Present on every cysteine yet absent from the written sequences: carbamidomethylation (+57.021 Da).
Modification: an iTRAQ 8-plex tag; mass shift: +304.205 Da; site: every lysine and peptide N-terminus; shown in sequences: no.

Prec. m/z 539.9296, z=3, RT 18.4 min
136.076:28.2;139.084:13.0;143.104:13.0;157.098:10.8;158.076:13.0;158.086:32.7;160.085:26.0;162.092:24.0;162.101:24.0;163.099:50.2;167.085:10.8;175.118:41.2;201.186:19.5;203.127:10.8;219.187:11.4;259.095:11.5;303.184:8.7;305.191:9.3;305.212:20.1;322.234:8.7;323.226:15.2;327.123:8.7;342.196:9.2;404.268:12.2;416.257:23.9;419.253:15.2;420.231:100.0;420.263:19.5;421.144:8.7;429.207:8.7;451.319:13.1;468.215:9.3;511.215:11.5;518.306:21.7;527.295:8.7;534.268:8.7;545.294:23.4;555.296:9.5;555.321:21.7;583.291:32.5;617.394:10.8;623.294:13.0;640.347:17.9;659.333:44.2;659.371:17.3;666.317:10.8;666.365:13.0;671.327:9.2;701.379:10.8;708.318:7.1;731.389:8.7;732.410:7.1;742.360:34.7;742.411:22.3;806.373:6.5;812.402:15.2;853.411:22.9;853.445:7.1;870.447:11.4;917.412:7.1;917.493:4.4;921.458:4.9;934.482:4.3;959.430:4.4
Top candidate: DYTQM[Oxidation]NELQR
Confidence: 99%
Molecular formula: C60[13C]7H108N19[15N]O24S
Monoisotopic mass: 1616.7771 Da
Mass error: -6.3 ppm
Share of listed intensity explained: 32%
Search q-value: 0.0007
Organism: Felis catus
Observed mass: 1616.767 Da
Order not shown by the fragments: T3-Q4, L8-Q9
Fragment ions:
175.12  y1
416.26  y3
545.29  y4
659.33  y5
806.37  y6
420.23  b1
583.29  b2
812.40  b4
959.43  b5
527.30  y4-H2O
917.41  y7-NH3
555.30  a2
136.08  imm. Y

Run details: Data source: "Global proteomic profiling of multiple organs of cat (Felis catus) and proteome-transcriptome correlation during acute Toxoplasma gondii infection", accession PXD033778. Sample organism: Felis catus. The sample: time: 7 days post-infection. Proteolytic enzyme: trypsin. Tandem mass spectra were obtained on TripleTOF 5600.